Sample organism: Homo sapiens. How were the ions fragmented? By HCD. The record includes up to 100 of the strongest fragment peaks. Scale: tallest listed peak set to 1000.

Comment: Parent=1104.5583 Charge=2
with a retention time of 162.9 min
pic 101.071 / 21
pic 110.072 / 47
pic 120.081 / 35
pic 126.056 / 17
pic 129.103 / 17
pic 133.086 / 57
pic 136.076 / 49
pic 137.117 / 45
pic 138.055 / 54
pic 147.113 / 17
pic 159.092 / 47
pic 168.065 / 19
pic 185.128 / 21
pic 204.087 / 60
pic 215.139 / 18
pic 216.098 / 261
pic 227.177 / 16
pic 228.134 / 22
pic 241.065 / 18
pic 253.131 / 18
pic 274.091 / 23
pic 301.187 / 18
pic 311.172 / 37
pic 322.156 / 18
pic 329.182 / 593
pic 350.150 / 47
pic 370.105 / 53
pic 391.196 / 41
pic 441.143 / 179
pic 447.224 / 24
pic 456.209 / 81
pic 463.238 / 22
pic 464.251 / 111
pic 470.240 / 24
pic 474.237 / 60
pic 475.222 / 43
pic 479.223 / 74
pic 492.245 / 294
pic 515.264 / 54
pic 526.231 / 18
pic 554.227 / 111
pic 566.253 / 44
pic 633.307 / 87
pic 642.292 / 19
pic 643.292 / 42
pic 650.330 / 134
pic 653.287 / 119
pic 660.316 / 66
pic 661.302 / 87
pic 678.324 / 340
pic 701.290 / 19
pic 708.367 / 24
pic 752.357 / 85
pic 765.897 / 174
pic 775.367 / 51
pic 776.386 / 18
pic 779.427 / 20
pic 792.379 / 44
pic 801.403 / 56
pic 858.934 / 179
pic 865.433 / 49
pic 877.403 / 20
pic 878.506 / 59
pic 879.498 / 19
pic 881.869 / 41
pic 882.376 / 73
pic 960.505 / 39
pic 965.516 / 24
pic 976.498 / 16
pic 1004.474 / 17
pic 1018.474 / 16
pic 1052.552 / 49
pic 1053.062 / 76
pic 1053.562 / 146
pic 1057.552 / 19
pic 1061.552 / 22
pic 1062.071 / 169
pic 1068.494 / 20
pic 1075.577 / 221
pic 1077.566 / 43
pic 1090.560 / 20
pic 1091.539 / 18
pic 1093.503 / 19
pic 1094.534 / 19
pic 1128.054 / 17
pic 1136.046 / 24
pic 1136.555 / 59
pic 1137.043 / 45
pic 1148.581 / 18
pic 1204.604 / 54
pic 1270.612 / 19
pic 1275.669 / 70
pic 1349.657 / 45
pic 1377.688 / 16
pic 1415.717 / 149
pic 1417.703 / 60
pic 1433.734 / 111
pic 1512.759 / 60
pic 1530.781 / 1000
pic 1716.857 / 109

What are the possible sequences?
TNLYWPGTAEPLLVSSPEHP
Confidence in the match: 99%

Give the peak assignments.
  110.07 imm(H)
  136.08 imm(Y)
  159.09 imm(W)
  216.10 b2
  227.18 internal LL
  228.13 internal NL
  253.13 y2
  301.19 a3
  311.17 b3-H2O
  322.16 internal YW-CO
  329.18 b3
  350.15 internal YW
  391.20 internal NLY
  456.21 internal PGTAE
  464.25 a4
  474.24 b4-H2O
  475.22 b4-NH3
  479.22 y4
  492.25 b4
  566.25 y5
  650.33 a5
  653.29 y6
  660.32 b5-H2O
  661.30 b5-NH3
  678.32 b5
  708.37 y14-H2O²⁺
  752.36 y7
  765.90 y15²⁺
  775.37 b6
  858.93 y16²⁺
  865.43 y8
  960.51 y9-H2O
  1004.47 b9
  1057.55 y10-H2O
  1075.58 y10
  1204.60 y11
  1275.67 y12
  1415.72 y14-H2O
  1433.73 y14
  1512.76 y15-H2O
  1530.78 y15
  1716.86 y16